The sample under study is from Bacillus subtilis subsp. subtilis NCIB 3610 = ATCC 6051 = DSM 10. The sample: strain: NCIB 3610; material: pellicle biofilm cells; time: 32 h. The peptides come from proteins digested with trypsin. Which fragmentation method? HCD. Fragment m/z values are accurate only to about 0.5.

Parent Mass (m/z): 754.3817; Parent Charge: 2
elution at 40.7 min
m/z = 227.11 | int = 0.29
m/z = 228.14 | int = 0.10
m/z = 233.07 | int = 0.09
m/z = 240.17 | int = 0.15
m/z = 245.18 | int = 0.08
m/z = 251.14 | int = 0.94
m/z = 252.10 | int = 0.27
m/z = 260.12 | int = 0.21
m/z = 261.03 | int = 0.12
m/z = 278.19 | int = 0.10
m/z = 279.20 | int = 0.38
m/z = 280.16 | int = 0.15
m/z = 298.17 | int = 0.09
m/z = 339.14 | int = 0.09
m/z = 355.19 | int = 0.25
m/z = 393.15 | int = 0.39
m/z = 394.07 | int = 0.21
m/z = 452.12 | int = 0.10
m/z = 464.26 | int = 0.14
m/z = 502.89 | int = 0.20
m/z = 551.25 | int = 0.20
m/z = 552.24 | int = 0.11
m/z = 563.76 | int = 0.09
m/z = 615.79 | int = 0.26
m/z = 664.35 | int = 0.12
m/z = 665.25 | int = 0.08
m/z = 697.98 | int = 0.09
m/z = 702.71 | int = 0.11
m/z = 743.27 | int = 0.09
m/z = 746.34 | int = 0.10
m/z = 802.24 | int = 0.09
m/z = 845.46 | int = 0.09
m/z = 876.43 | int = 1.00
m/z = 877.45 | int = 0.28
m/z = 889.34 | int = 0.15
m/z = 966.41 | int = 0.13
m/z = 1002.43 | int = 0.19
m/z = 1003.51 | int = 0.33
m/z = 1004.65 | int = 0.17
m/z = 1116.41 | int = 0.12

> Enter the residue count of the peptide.
Number of residues: 13.

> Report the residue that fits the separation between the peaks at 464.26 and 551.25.
Here the gap is 86.99, a match for serine (S) with its residue mass of 87.03.

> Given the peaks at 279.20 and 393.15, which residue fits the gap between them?
A difference of 113.95 is observed; it matches asparagine (N), residue mass 114.04.

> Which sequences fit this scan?
DYNINSHLSGFIK 99%

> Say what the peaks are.
* 251.14 = a_2
* 260.12 = y_2
* 279.20 = b_2
* 393.15 = b_3
* 464.26 = y_4
* 551.25 = y_5
* 664.35 = y_6
* 1002.43 = y_9

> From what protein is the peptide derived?
Uncharacterized phosphatase PhoE (phoE, O07617), residues 181 to 193.

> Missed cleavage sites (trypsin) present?
No, none.

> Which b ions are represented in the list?
b2 and b3.

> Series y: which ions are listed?
y2, y4, y5, y6 and y9.